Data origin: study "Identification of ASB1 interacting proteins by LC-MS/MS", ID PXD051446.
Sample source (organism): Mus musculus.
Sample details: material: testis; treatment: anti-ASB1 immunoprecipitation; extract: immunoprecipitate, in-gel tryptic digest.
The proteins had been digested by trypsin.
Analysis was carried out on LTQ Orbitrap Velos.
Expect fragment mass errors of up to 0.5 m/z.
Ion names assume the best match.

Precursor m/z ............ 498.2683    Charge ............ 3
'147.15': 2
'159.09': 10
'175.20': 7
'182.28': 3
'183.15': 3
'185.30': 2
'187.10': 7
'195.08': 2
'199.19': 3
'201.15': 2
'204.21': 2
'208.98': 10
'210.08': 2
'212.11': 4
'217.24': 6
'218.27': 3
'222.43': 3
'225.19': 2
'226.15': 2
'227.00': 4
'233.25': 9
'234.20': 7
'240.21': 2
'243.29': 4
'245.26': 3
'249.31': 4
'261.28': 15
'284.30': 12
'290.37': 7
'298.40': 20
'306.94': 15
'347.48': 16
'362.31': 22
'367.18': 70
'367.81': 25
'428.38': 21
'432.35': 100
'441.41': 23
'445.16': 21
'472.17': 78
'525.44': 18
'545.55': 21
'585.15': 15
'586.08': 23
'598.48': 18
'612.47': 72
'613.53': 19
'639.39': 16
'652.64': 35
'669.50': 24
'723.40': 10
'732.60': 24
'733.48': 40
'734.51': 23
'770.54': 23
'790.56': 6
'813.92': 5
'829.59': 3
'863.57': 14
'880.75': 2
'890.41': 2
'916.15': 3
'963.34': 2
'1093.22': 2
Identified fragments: 147.15 = y1; 159.09 = immonium W; 208.98 = b2; 290.37 = b3-H2O; 298.40 = b5++; 306.94 = y6++; 362.31 = b6++; 428.38 = y4; 432.35 = b8-H2O++; 441.41 = b8++; 612.47 = y6; 613.53 = y6 isotope; 669.50 = y7; 723.40 = b6; 770.54 = y8; 863.57 = b8-H2O
Proposed peptide: HAVTWQTGPSPLAK
Chance of being right: 99%
Could also be: none close
Molecular formula: C68H105N19O19
Precursor mass error: -0.2 ppm
From protein: Spermidine/spermine N(1)-acetyltransferase-like protein 1 (Satl1, Q9D5N8)
Organism: Mus musculus
Observed mass: 1491.783 Da
Order taken from the database: H1-A2, V3-W5, P9-S10, P11-A13